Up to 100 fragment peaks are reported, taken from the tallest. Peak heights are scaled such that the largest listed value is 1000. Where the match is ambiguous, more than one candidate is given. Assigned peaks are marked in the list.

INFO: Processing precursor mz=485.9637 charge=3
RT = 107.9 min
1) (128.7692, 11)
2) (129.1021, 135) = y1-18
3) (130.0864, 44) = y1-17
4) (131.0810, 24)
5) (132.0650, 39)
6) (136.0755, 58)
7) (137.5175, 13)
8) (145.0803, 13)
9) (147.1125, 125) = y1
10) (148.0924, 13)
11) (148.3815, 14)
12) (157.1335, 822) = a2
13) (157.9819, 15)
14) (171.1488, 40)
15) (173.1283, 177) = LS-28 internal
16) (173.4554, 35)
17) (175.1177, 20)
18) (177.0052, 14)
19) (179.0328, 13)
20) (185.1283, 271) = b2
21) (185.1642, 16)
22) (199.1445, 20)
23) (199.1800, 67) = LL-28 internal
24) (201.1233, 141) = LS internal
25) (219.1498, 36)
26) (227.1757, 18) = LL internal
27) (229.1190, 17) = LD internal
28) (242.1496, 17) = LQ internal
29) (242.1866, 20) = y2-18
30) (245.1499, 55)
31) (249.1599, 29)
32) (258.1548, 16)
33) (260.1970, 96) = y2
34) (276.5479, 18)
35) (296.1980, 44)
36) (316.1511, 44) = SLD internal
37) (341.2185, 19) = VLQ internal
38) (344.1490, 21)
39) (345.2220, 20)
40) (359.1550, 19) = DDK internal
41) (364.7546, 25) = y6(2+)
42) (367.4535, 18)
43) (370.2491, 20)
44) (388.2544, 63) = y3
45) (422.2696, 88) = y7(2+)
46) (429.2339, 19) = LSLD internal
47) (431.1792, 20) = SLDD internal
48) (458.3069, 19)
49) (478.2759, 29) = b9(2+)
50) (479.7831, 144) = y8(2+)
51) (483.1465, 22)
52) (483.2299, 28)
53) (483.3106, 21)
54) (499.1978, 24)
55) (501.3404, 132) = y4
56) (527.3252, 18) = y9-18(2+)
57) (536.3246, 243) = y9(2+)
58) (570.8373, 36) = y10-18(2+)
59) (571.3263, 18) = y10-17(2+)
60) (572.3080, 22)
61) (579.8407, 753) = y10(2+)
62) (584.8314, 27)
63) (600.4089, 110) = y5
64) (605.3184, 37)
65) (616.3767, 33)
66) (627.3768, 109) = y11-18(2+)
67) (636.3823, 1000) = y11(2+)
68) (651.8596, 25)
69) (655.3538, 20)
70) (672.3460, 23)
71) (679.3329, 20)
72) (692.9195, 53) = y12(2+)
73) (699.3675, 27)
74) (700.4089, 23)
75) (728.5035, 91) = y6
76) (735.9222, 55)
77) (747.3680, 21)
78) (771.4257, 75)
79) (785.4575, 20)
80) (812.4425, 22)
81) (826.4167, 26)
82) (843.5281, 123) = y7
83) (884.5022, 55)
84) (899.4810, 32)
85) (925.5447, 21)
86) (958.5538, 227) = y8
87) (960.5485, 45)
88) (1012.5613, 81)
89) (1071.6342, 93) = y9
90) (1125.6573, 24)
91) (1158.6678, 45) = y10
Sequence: ALLSLDDKVLQLK
Confidence: 99%
PTMs: none
Chemical formula: C66H118N16O20
Error: -1.1 ppm
Share of listed intensity explained: 79%
Bonds covered: 12 of 12
Neutral mass: 1454.869 Da
Residues whose order the peaks leave open: none

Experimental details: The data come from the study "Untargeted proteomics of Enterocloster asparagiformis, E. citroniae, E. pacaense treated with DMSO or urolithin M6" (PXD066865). The sample: material: cell lysate; treatment: vehicle (DMSO); time: 4 h. Protease: trypsin. Source instrument: Orbitrap Fusion.